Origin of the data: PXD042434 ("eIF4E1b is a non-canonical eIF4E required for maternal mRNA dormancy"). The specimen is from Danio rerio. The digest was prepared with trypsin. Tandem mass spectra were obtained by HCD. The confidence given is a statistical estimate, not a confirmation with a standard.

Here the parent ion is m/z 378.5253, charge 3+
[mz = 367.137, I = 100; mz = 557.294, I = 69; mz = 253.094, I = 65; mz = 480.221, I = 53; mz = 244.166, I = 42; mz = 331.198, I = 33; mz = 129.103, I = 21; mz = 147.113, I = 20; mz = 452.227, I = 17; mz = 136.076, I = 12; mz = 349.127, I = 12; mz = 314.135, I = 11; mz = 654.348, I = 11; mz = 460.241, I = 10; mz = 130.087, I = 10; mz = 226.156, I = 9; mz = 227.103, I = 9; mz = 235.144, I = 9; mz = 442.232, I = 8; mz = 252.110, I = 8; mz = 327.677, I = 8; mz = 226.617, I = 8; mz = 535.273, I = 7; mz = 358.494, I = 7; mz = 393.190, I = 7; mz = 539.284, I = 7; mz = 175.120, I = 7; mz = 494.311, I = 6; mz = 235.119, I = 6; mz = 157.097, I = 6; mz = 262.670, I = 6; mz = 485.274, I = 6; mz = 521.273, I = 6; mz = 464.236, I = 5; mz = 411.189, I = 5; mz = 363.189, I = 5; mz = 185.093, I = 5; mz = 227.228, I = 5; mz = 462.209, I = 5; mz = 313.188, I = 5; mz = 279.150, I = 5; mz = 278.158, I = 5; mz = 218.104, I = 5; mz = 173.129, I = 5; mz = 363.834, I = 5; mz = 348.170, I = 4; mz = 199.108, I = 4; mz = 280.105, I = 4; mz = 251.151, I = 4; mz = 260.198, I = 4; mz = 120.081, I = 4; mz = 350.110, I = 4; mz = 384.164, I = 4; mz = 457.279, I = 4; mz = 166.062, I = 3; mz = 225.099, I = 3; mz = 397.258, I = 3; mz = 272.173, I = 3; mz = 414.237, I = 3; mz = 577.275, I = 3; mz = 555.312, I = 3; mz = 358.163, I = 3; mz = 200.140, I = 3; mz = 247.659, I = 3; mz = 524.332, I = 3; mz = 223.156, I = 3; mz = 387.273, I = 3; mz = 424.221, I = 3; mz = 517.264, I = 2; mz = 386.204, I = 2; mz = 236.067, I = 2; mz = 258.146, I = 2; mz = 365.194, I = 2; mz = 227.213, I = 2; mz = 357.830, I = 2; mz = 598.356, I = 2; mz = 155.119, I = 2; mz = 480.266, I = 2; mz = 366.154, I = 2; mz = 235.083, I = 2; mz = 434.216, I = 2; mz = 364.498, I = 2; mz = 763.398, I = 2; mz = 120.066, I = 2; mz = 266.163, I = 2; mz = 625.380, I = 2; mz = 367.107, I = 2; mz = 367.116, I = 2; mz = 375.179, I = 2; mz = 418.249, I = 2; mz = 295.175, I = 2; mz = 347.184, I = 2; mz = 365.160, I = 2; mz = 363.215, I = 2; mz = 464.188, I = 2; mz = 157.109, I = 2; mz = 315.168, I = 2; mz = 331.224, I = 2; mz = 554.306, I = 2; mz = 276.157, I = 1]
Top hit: DHNIPPESPK (confidence 99%)
Formula: C49H76N14O17
Mass error: +2.5 ppm
Explained intensity: 71%
Bonds covered: 8 of 9
From protein: Myosin-10 isoform X1 (myh10, A0A8M3BA62)
Position in protein: 210-219
Measured neutral mass: 1132.554 Da
What each peak is: y1 +K at 147.113, y2 +P at 244.166, y3 +S at 331.198, y4 +E at 460.241, y5 +P at 557.294, y5^2+ at 279.150, y6 +P at 654.348, y6^2+ at 327.677, b2 +DH at 253.094, b3 +N at 367.137, b4 +I at 480.221, b5 +P at 577.275, y1-H2O at 129.103, y1-NH3 at 130.087, y2-H2O at 226.156, y3-H2O at 313.188, y3-H2O^2+ at 157.097, y4-H2O at 442.232, y5-H2O at 539.284, b2-H2O at 235.083, b3-H2O at 349.127, b3-NH3 at 350.110, b4-H2O at 462.209, a2 at 225.099, a4 at 452.227, SP internal at 185.093, PE-CO internal at 199.108, PE internal at 227.103, HN internal at 252.110, PES internal at 314.135, HNI internal at 365.194, PPES internal at 411.189